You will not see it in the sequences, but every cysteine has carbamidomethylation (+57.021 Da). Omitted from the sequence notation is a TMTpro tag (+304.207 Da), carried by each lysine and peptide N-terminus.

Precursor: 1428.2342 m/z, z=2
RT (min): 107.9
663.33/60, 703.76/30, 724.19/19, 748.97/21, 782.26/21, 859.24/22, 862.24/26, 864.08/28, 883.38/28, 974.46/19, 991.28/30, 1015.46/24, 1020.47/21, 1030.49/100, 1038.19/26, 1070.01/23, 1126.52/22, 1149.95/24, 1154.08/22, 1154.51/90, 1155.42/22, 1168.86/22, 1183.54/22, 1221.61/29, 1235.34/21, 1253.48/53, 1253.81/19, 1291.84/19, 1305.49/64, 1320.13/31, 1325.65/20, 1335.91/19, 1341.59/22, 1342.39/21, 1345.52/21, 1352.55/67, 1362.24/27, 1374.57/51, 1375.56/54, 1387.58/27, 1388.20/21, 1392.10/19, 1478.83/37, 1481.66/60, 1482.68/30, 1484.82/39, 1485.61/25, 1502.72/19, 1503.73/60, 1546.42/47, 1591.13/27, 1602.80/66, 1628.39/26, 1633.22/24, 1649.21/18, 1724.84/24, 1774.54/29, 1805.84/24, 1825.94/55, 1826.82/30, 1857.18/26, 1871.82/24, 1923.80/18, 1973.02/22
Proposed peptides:
1) WGDAGAEYVVESTGVFTTTEK, confident
Modifications: only the fixed ones
Elemental formula: C116[13C]14H197N25[15N]4O42
Calculated mass: 2854.4522 Da
Precursor mass error: +0.6 ppm
Intensity explained: 47%
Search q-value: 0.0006
Protein: Glyceraldehyde-3-phosphate dehydrogenase (GAPDH, I2CWU4)
Protein's organism: Macaca mulatta
Neutral mass: 2854.454 Da
Residues the ladder does not order: W1-D3, A4-A6, S12-V15, T18-K21
Ion assignments:
663.33/60 b3, 703.76/30 ?, 724.19/19 ?, 748.97/21 ?, 782.26/21 y4, 859.24/22 ?, 862.24/26 b6, 864.08/28 ?, 883.38/28 y5, 974.46/19 ?, 991.28/30 b7, 1015.46/24 ?, 1020.47/21 ?, 1030.49/100 y6, 1038.19/26 ?, 1070.01/23 ?, 1126.52/22 a8, 1149.95/24 ?, 1154.08/22 ?, 1154.51/90 b8, 1155.42/22 b8+i, 1168.86/22 ?, 1183.54/22 ?, 1221.61/29 ?, 1235.34/21 b9-H2O, 1253.48/53 b9, 1253.81/19 ?, 1291.84/19 ?, 1305.49/64 ?, 1320.13/31 ?, 1325.65/20 ?, 1335.91/19 ?, 1341.59/22 ?, 1342.39/21 ?, 1345.52/21 ?, 1352.55/67 b10, 1362.24/27 ?, 1374.57/51 y10, 1375.56/54 y10+i, 1387.58/27 ?, 1388.20/21 ?, 1392.10/19 ?, 1478.83/37 ?, 1481.66/60 b11, 1482.68/30 b11+i, 1484.82/39 ?, 1485.61/25 ?, 1502.72/19 ?, 1503.73/60 y11, 1546.42/47 ?, 1591.13/27 ?, 1602.80/66 y12, 1628.39/26 ?, 1633.22/24 ?, 1649.21/18 ?, 1724.84/24 ?, 1774.54/29 ?, 1805.84/24 ?, 1825.94/55 b15, 1826.82/30 b15+i, 1857.18/26 ?, 1871.82/24 ?, 1923.80/18 ?, 1973.02/22 b16

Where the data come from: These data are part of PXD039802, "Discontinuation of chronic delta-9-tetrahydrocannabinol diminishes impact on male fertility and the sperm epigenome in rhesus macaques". Sample species: Macaca mulatta. Seminal fluid proteins digested on S-Trap micro with trypsin, labelled with TMTpro 18-plex in two plexes with pooled references; 2D reversed-phase fractionation (20 fractions), 140-min LC, Orbitrap Fusion SPS-MS3. Sample conditions: run type: fraction series; material: seminal fluid; mixed conditions: pre-THC, moderate THC, heavy THC and post-discontinuation samples plus pooled reference. Protein cleavage by trypsin. The experiment used Orbitrap Fusion as its mass spectrometer. The fragment scans are low resolution (about ±0.5 m/z).